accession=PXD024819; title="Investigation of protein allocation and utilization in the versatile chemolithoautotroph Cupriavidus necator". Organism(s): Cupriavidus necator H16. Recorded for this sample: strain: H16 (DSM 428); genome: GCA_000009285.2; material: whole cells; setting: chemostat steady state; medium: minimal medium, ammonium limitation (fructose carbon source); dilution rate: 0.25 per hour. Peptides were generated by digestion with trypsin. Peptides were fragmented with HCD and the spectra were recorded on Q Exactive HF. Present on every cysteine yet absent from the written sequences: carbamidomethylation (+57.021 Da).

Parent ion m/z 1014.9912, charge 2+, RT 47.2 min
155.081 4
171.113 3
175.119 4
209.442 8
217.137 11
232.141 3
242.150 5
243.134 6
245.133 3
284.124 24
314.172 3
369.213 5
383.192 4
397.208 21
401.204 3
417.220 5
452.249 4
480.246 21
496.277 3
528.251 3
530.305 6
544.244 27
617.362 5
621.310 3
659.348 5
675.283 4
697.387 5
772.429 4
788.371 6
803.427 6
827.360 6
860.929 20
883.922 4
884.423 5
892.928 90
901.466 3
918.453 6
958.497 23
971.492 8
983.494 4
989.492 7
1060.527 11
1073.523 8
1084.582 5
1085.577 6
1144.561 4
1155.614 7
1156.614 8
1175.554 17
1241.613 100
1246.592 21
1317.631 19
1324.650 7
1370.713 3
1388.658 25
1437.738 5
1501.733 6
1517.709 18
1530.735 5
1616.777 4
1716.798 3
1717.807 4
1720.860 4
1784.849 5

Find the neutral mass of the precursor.
Neutral mass: 2027.968 Da; formula: (m/z − 1.00728) × 2.

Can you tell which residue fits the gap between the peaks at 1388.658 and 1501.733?
The two peaks differ by 113.075; this matches leucine or isoleucine (L/I), residue mass 113.084.

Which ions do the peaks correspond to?
175.12 → y1 +R
232.14 → y2 +G
417.22 → y4 +NA
530.31 → y5 +L
659.35 → y6 +E
772.43 → y7 +I
901.47 → y8 +E
958.50 → y9 +G
1073.52 → y10 +D
1144.56 → y11 +A
1241.61 → y12 +P
621.31 → y12++
1388.66 → y13 +M(+15.99)
1501.73 → y14 +L
1784.85 → y17 +PGE
892.93 → y17++
245.13 → b2 +MI
528.25 → b5 +PGE
788.37 → b7 +LM(+15.99)
1324.65 → y13-CH4SO
1437.74 → y14-CH4SO
1720.86 → y17-CH4SO
860.93 → y17-CH4SO++
883.92 → y17-H2O++
884.42 → y17-NH3++
217.14 → a2
155.08 → PG internal
243.13 → EL internal
284.12 → PGE internal
397.21 → IPGE internal
544.24 → PGELM(+15.99) internal

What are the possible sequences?
MIPGELM(+15.99)PADGEIELNAGR 99%

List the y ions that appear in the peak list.
y1, y2, y4, y5, y6, y7, y8, y9, y10, y11, y12, y13, y14 and y17.

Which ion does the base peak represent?
The peak at m/z 1241.613 belongs to y12, i.e. the last 12 residues (PADGEIELNAGR), charge 1+.

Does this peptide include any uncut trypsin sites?
Zero missed sites.

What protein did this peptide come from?
Urease subunit beta (ureB, Q0KCP7), residues 1 to 19.